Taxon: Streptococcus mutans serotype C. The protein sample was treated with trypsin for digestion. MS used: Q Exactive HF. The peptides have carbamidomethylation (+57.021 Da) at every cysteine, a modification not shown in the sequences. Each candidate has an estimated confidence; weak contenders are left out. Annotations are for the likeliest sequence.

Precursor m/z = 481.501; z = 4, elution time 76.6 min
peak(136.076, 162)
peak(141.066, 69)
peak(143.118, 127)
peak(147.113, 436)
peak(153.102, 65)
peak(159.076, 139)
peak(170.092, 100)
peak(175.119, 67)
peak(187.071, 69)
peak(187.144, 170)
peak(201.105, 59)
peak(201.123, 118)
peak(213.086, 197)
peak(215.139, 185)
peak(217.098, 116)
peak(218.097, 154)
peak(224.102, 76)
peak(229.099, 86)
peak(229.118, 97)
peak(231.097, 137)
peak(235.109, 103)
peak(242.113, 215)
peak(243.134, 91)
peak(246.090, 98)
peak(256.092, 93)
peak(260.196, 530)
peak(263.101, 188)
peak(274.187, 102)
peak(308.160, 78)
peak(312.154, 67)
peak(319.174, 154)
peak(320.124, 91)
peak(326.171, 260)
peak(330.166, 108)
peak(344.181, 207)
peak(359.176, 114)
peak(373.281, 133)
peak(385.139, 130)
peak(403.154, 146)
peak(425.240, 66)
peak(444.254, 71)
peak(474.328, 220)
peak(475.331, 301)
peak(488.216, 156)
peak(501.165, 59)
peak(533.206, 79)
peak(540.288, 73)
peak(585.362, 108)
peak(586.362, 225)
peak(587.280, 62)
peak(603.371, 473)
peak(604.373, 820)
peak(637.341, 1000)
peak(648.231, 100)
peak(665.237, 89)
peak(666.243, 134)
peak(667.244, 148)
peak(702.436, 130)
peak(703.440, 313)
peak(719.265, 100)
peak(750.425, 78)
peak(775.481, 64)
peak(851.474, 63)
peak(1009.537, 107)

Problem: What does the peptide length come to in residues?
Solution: Its length is 17 residues.

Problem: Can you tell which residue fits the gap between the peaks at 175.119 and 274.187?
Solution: Gap 99.068: valine (V), residue mass 99.068.

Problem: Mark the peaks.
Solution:
175.119	y1+ +R
274.187	y2+ +V
540.288	y4+ +HE
637.341	y5+ +P
319.174	y5++
750.425	y6+ +I
851.474	y7+ +T
1009.537	y9+ +GT
246.090	b2+ +NM
359.176	b3+ +I
488.216	b4+ +E
587.280	b5+ +V
218.097	a2+
308.160	int EVP-H2O
326.171	int EVP

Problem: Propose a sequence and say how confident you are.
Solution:
1. NMIEVPMVGTTIPHEVR, probability 99%
Apparently also in the isolation window: FDGTEDAVETIIK, 3+, precursor 479.91. Ions: y1+ 147.113, y2+ 260.196, b2+ 263.101, b3+ 320.124, y3+ 373.281, y4+ 474.328, y5+ 603.371, b6+ 665.237, y6+ 702.436